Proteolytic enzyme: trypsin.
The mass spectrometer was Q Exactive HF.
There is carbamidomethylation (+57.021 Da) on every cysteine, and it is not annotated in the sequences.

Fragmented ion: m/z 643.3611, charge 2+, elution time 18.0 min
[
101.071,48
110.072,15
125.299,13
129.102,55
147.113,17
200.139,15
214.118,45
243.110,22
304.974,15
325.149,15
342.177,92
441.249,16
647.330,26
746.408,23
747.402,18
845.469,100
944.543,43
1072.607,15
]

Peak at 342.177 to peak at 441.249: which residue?
Observed 99.072, residue mass 99.068, matched to valine (V).

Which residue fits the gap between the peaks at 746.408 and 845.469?
The step is 99.061; valine (V) has residue mass 99.068 and matches it.

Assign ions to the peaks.
immonium Q 101.071, y1-H2O+ 129.102, y1+ 147.113, b2+ 214.118, int(NQ) 243.110, b3-NH3+ 325.149, b3+ 342.177, b4+ 441.249, y5+ 647.330, y6+ 746.408, y7+ 845.469, y8+ 944.543, y9+ 1072.607

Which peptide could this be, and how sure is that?
VNQVVVEKENK
Assignment confidence: 99%

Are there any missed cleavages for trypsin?
1, C-terminal to K8.

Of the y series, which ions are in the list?
y1, y5, y6, y7, y8 and y9.

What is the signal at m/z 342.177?
For m/z 342.177, the assignment is b3+: the first 3 residues (VNQ), charge 1+.